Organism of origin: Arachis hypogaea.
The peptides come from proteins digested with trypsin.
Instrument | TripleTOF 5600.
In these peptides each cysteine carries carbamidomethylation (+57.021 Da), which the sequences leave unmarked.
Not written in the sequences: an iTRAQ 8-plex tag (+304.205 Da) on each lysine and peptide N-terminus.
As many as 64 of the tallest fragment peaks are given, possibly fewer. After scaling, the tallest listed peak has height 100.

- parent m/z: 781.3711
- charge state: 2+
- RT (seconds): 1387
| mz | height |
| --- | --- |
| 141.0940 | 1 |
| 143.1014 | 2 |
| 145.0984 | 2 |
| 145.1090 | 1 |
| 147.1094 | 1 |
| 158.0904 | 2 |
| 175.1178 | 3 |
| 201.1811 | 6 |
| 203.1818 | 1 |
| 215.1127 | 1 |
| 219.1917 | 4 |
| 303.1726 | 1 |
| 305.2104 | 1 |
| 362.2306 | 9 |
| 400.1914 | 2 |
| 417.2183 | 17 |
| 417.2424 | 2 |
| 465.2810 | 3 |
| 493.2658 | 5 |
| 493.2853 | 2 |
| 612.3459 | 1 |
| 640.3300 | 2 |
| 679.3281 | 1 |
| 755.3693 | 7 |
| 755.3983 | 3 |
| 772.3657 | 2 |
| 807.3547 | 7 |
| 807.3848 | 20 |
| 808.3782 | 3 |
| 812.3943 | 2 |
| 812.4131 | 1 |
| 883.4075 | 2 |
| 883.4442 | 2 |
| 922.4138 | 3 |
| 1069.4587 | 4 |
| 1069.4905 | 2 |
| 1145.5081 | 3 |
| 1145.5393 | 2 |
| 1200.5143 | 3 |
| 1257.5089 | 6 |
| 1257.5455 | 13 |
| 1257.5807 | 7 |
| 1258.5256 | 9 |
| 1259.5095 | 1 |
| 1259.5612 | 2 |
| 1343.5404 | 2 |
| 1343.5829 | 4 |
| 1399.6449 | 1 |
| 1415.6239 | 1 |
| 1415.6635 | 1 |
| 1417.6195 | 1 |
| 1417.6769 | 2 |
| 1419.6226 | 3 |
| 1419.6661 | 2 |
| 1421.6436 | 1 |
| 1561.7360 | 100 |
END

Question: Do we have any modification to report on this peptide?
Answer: No, there is none to report.

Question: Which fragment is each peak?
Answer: 175.1178 (y1), 303.1726 (y3), 417.2183 (y4), 679.3281 (y6), 807.3848 (y8), 922.4138 (y9), 1069.4587 (y10), 1200.5143 (y11), 362.2306 (b1), 493.2658 (b2), 755.3693 (b4), 812.3943 (b5), 883.4442 (b6), 1145.5393 (b8), 1259.5612 (b9), 158.0904 (y1-NH3), 215.1127 (y2-NH3), 400.1914 (y4-NH3), 465.2810 (a2), 612.3459 (a3), 772.3657 (precursor-H2O^2+), 1561.7360 (precursor), 305.2104 (whole tag)

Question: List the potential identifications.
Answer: GMFDGAFDNAGR 0.99

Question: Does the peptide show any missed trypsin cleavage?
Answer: No, none.

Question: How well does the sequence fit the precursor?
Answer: Calculated m/z 781.3722 implies an error of -1.4 ppm.

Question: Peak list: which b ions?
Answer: b1, b2, b4, b5, b6, b8 and b9.